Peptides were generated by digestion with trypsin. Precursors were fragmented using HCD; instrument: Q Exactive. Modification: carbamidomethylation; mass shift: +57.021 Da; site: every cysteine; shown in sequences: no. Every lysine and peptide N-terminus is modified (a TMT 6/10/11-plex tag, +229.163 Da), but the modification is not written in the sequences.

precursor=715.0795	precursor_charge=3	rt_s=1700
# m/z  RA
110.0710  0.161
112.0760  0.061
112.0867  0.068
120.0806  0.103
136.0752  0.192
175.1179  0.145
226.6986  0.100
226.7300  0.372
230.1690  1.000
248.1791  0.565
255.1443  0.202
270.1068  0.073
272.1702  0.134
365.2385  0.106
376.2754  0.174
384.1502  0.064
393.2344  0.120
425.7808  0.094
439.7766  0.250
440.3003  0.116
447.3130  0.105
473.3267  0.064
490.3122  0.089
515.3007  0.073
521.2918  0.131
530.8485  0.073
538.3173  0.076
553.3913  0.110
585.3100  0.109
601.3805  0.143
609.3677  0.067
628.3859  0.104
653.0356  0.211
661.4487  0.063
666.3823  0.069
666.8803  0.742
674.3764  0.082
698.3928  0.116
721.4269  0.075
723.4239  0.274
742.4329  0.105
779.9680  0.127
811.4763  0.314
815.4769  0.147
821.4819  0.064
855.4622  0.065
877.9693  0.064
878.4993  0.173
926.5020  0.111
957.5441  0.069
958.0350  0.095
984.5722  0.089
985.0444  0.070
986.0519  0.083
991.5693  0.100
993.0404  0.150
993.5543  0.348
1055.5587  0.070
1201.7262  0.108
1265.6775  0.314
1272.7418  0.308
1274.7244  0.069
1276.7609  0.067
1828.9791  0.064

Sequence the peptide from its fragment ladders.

The precursor m/z of 715.0795 at charge 3+ translates to a neutral mass of 2142.217 Da.

The y-ion series, read from the C-terminus, with a start of 19.018 (water plus a proton):
y1 175.1179: +156.1001 = R
y2 272.1702: +97.0523 = P
y ion 585.3100: +313.1398 = a stretch that the mass alone does not identify
y ion 698.3928: +113.0828 = L/I
y ion 811.4763: +113.0835 = L/I
y ion 926.5020: +115.0257 = D
y ion 1055.5587: +129.0567 = E
y ion 1265.6775: +210.1188 = a gap, perhaps L/I + P
MH+ minus the last y ion: 877.55 = a stretch that the mass alone does not identify

The b ladder begins at 1.007 (a proton) and is read from the N-terminus:
b1 393.2344: +392.2271 = Y with the terminal +229.16
b2 521.2918: +128.0574 = Q

The complement of y 1265.6775 lies 357.26 from b 521.2918: K(+229.16)

Partial sequence: YQK[210.1188 Da]EDLL[313.1398 Da]PR. L stands for leucine or isoleucine, which have the same mass.

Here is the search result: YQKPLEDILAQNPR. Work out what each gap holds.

The gap of 210.1188 is PL, calculated 210.137.
The gap of 313.1398 is AQN, calculated 313.139.
Whole peptide: calculated 2142.220 Da, measured 2142.217.

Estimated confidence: firm, 99%
Ion assignments: 112.0867 [Imm-R-NH3]; 136.0752 [Imm-Y]; 175.1179 [y1]; 230.1690 [intact tag]; 255.1443 [y2-NH3]; 272.1702 [y2]; 365.2385 [a1]; 393.2344 [b1]; 439.7766 [b3^2+]; 521.2918 [b2]; 585.3100 [y5]; 609.3677 [b6^2+]; 666.8803 [b7^2+]; 698.3928 [y6]; 723.4239 [b8^2+]; 779.9680 [b9^2+]; 811.4763 [y7]; 815.4769 [b10^2+]; 926.5020 [y8]; 985.0444 [b13^2+]; 1055.5587 [y9]; 1265.6775 [y11]